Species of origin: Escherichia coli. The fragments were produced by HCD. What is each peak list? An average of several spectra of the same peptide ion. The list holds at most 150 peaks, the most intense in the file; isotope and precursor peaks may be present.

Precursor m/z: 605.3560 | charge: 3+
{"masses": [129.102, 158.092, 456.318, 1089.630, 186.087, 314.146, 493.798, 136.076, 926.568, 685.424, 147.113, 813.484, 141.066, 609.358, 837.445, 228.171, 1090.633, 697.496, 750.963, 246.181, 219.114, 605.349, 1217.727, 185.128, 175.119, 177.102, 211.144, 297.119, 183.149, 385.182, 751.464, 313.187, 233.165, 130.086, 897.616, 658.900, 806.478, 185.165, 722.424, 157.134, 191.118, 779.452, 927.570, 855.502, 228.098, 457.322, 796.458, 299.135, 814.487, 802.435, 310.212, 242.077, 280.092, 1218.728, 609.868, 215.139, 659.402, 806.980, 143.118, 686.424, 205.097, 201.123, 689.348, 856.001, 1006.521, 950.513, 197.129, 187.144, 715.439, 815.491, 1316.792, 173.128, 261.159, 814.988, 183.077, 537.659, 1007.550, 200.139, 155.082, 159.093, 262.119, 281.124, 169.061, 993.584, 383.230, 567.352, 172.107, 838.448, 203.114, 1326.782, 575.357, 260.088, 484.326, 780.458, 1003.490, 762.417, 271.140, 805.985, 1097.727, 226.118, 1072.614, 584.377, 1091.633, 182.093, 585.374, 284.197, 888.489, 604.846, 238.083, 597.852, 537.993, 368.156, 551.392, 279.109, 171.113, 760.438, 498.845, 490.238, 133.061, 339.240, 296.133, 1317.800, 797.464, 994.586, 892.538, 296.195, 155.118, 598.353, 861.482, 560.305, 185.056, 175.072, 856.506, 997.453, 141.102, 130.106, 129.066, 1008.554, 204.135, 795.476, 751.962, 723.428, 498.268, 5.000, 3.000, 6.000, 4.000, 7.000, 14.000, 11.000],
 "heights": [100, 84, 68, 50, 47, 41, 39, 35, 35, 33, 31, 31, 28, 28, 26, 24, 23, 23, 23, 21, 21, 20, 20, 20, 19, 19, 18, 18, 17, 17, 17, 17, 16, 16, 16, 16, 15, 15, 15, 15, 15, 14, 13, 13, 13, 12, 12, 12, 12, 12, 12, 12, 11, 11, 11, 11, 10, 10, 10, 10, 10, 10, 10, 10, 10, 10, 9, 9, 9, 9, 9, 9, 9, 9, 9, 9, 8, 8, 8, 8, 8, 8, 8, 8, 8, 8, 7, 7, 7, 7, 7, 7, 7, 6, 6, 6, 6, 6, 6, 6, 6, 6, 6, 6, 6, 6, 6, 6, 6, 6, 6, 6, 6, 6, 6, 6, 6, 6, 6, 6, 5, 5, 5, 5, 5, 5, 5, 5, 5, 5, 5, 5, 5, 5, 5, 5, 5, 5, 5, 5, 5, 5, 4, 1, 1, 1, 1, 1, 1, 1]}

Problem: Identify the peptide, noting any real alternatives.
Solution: NAQAIVKYLQTQPLVK
Chance of being right: 99%

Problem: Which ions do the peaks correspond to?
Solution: 129.102 = y1-H2O; 130.086 = y1-NH3; 130.106 = y1-H2O iso1; 136.076 = imm Y; 147.113 = y1; 157.134 = internal-AI-CO; 158.092 = a2; 159.093 = a2 iso1; 169.061 = b2-NH3; 183.149 = internal-PL-CO; 185.128 = internal-AI; 186.087 = b2; 211.144 = internal-PL; 226.118 = internal-QP; 228.171 = y2-H2O; 246.181 = y2; 271.140 = internal-AQA; 284.197 = internal-AIV; 296.133 = b3-H2O; 297.119 = b3-NH3; 310.212 = internal-PLV; 313.187 = internal-QAI; 314.146 = b3; 368.156 = b4-NH3; 385.182 = b4; 456.318 = y4; 457.322 = y4 iso1; 498.268 = b5; 567.352 = y5-NH3; 584.377 = y5; 605.349 = prec+++; 658.900 = y11++; 659.402 = y11++ iso1; 685.424 = y6; 686.424 = y6 iso1; 715.439 = y12++; 750.963 = y13++; 751.464 = y13++ iso1; 751.962 = y13++ iso2; 795.476 = y7-H2O; 796.458 = y7-NH3; 797.464 = y7-NH3 iso1; 805.985 = y14-H2O++; 806.478 = y14-NH3++; 806.980 = y14-NH3++ iso1; 813.484 = y7; 814.487 = y7 iso1; 815.491 = y7 iso2; 888.489 = b8; 926.568 = y8; 927.570 = y8 iso1; 1089.630 = y9; 1090.633 = y9 iso1; 1091.633 = y9 iso2; 1217.727 = y10; 1218.728 = y10 iso1; 1316.792 = y11; 1317.800 = y11 iso1